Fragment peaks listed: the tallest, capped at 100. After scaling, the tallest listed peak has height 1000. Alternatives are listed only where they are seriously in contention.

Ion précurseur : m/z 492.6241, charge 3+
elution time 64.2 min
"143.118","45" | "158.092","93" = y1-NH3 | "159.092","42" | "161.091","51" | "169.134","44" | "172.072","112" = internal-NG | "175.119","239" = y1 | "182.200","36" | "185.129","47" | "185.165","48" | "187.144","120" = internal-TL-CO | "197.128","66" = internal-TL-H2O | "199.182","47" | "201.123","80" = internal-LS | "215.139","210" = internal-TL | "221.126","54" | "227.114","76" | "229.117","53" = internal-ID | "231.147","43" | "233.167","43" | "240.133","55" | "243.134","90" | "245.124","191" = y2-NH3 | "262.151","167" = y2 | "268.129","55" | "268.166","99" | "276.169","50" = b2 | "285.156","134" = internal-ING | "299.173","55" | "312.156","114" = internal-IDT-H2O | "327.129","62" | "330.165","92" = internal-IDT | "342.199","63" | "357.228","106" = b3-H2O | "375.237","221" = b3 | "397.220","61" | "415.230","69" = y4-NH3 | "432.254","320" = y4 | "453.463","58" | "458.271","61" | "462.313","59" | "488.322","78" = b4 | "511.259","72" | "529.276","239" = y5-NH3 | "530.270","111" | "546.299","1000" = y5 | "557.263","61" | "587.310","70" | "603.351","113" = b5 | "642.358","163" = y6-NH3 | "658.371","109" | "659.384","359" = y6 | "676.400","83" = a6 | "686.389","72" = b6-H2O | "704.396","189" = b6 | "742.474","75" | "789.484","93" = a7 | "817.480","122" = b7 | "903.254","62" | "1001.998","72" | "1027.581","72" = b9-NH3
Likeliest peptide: KFVIDTLINGLSR (prob. 0.99)
Modified residues: none | Molecular formula: C67H114N18O19 | Matched intensity: 72% | Species: Madurella mycetomatis | Observed mass: 1474.850 Da | Order not shown by the fragments: K1-F2, G10-L11

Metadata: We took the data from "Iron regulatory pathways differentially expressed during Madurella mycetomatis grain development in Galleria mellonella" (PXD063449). The specimen is from Madurella mycetomatis. The sample: strain: MM55; material: mycelia; treatment: iron limitation; time: 7 days; medium: iron-deplete yeast nitrogen base with glucose and glutamine, pH 6.5; extract: SDS lysate, FASP tryptic digest. The protein sample was treated with trypsin for digestion. Spectra were recorded on Q Exactive using HCD fragmentation.